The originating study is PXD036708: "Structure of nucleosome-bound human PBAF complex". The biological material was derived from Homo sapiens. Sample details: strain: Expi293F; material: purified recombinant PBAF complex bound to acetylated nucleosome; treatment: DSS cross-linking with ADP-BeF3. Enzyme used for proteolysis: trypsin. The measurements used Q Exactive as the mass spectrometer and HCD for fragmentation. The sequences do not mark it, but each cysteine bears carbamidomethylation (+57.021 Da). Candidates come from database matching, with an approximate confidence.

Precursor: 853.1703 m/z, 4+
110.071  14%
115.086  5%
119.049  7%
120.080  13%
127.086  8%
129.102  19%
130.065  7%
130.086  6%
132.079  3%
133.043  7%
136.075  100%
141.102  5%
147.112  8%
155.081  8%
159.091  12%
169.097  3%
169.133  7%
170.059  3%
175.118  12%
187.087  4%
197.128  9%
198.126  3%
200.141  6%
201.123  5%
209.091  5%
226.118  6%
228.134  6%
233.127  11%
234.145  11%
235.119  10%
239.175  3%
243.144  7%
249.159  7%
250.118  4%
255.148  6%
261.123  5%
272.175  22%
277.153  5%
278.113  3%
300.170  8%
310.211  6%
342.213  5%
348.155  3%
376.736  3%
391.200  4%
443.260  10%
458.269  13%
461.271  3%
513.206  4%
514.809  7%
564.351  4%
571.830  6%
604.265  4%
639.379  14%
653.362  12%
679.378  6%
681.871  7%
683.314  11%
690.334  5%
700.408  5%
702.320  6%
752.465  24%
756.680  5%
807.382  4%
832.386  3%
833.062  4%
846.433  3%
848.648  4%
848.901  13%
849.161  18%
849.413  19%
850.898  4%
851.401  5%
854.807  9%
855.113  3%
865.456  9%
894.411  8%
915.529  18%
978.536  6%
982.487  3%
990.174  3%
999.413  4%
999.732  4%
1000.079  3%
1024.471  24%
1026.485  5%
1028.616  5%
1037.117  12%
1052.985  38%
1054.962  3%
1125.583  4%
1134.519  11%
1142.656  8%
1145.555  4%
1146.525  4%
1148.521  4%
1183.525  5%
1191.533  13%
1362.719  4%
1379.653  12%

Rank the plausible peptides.
NKVTPVLYLNYGPYSSYAPHYDSTFANISK
Assignment confidence: almost certain, 99%
Not ruled out: -

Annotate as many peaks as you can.
147.112,y1
234.145,y2
461.271,y4
679.378,y6
982.487,y9
1145.555,y10
1379.653,y12
690.334,y12++
807.382,y14++
850.898,y15++
894.411,y16++
1024.471,y18++
683.314,y18+++
1052.985,y19++
702.320,y19+++
1134.519,y20++
756.680,y20+++
1191.533,y21++
832.386,y22+++
243.144,b2
342.213,b3
443.260,b4
639.379,b6
752.465,b7
376.736,b7++
915.529,b8
458.269,b8++
1028.616,b9
514.809,b9++
1142.656,b10
571.830,b10++
653.362,b11++
681.871,b12++
129.102,y1-H2O
130.086,y1-NH3
226.118,b2-NH3
846.433,b15-H2O++
127.086,internal GP-CO
141.102,internal AP-CO
155.081,internal GP
169.097,internal AP
169.133,internal PV-CO
197.128,internal PV
200.141,internal LN-CO
201.123,internal VT
228.134,internal LN
233.127,internal PY-CO
235.119,internal PH
249.159,internal LY-CO
250.118,internal NY-CO
261.123,internal PY
277.153,internal LY
278.113,internal NY
310.211,internal PVL
348.155,internal PYS
391.200,internal YLN
513.206,internal PHYD
110.071,immonium H
120.080,immonium F
136.075,immonium Y
851.401,y15++ isotope

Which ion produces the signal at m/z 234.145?
What appears at m/z 234.145 is y2, namely the last 2 residues (SK), charge 1+.

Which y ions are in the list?
y1, y2, y4, y6, y9, y10, y12, y14, y15, y16, y18, y19, y20, y21 and y22.

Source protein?
Bromodomain-containing protein 7 (BRD7, Q9NPI1), residues 394 to 423.